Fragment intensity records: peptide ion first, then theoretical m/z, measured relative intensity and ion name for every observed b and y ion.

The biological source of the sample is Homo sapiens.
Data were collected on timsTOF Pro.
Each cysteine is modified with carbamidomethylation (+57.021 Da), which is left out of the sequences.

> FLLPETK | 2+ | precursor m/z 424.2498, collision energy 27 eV
248.160	90	y2
377.203	51	y3
474.256	69	y4
587.340	78	y5
700.424	60	y6
701.387	100	b6

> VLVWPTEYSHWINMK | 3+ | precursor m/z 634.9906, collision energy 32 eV
278.153	83	y2
312.228	71	b3
604.282	67	y9²⁺
703.332	100	y11²⁺
796.372	58	y12²⁺
828.419	50	y6
845.906	75	y13²⁺
915.451	75	y7
1078.514	54	y8
1207.556	36	y9
1405.657	60	y11

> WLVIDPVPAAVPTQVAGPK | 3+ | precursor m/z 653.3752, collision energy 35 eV
300.171	64	b2
399.229	11	y8²⁺
399.239	67	b3
512.323	46	b4
599.351	61	y6
627.350	100	b5
666.388	66	y14²⁺
700.399	48	y7
797.452	46	y8
823.471	52	b7
896.520	42	y9
967.557	58	y10
991.561	63	b9
1038.594	62	y11
1062.598	39	b10
1135.647	54	y12

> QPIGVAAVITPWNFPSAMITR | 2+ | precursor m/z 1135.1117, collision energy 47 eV
339.203	24	b3
389.251	32	y3
495.293	100	b5
520.291	50	y4
566.330	27	b6
637.367	37	b7
678.360	32	y6
736.435	24	b8
775.413	79	y7
849.519	42	b9
922.482	70	y8
950.567	40	b10
1036.524	36	y9
1319.656	19	y11
1347.742	35	b13
1420.704	24	y12
1533.788	37	y13

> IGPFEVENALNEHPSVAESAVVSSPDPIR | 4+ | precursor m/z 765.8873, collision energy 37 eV
385.256	78	y3
415.234	53	b4
544.277	49	b5
597.336	61	y5
643.345	66	b6
684.367	47	y6
725.852	68	b13²⁺
771.400	40	y7
772.388	59	b7
867.428	100	b16²⁺
870.468	53	y8
886.430	46	b8
969.536	47	y9
1127.605	38	y11
1450.696	90	b13

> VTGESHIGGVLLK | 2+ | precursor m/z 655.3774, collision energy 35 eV
260.197	34	y2
529.371	71	y5
586.392	41	y6
611.278	68	b6
699.476	38	y7
724.362	88	b7
838.405	70	b9
923.567	71	y9
937.474	100	b10
1050.558	53	b11
1052.610	7	y10
1109.631	40	y11
1163.642	45	b12

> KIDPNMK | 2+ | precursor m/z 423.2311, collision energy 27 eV
357.213	47	b3
392.196	57	y3
489.249	100	y4
604.276	68	y5
717.360	28	y6

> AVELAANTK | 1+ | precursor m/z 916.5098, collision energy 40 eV
433.241	61	y4
484.277	78	b5
504.278	65	y5
617.362	85	y6
669.357	100	b7
770.404	43	b8

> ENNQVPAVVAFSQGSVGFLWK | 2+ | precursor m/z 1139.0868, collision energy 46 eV
333.192	56	y2
446.276	56	y3
486.194	100	b4
585.263	92	b5
650.366	56	y5
682.315	24	b6
836.466	28	y7
852.421	6	b8
893.488	42	y8
951.489	24	b9
1021.547	35	y9
1108.579	68	y10
1326.684	43	y12

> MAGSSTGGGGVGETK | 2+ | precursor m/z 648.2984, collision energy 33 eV
260.106	61	b3
590.314	51	y6
647.336	100	y7
649.261	32	b8
706.282	24	b9
1036.491	54	y12
1093.512	38	y13

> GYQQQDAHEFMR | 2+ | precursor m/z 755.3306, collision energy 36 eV
349.151	53	b3
453.228	59	y3
720.295	100	b6
905.393	25	y7
1033.452	41	y8
1161.511	24	y9